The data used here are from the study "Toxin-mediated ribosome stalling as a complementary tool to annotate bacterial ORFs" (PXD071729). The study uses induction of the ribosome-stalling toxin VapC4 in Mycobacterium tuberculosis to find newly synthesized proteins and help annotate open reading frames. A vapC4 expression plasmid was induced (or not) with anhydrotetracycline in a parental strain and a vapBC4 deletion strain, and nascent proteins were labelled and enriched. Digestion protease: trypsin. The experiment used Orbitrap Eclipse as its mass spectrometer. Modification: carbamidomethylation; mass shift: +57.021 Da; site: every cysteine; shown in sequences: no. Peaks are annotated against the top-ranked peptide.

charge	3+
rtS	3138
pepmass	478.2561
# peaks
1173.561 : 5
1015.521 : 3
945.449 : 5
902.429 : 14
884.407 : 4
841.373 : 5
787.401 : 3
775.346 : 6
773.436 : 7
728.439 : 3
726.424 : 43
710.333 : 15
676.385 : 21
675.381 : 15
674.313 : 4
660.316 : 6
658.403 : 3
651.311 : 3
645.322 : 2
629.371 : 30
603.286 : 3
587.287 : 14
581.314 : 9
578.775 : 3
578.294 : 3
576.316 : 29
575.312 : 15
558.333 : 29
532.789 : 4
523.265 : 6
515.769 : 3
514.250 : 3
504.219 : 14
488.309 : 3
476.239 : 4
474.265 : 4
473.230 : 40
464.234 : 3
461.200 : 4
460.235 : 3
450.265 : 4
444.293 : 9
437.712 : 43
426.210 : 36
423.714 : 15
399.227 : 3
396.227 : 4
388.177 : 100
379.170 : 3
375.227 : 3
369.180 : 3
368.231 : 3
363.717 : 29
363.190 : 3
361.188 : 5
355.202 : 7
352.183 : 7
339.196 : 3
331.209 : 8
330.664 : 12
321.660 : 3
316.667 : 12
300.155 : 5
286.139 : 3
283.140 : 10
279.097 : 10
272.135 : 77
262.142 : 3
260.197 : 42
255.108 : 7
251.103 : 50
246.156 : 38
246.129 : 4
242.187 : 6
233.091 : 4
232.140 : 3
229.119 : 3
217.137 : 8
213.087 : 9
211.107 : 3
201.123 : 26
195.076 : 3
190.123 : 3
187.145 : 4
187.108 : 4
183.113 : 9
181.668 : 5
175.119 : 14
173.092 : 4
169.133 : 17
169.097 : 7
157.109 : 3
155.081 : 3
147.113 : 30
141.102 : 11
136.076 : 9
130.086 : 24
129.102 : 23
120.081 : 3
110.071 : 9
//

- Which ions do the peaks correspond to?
  Imm-H: 110.07
y1-H2O: 129.10
y1-NH3: 130.09
y1: 147.11
int(PG): 155.08
int(DP): 213.09
y2-H2O: 242.19
b2-NH3: 255.11
y2: 260.20
b2: 272.14
int(DVA): 286.14
int(AID): 300.16
b6-H2O²⁺: 321.66
b6²⁺: 330.66
y3: 375.23
b7-H2O²⁺: 379.17
b7²⁺: 388.18
int(DVAI): 399.23
b4: 426.21
b8²⁺: 437.71
b9²⁺: 473.23
y4: 488.31
int(PGPHD): 504.22
b5: 523.27
y10²⁺: 532.79
b11-NH3²⁺: 578.78
y11²⁺: 581.31
b11²⁺: 587.29
int(PGPHDV): 603.29
y6: 658.40
b6: 660.32
y7: 773.44
b7: 775.35
b9: 945.45
b11: 1173.56

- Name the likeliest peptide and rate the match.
  RDPGPHDVAIDIK 99%
Further peaks fit a co-eluting peptide: EVPANLVGR/2 at m/z 477.77, with y1 175.12, b2 229.12, y2 232.14, y3 331.21, y4 444.29, y5 558.33, y6 629.37, y7 726.42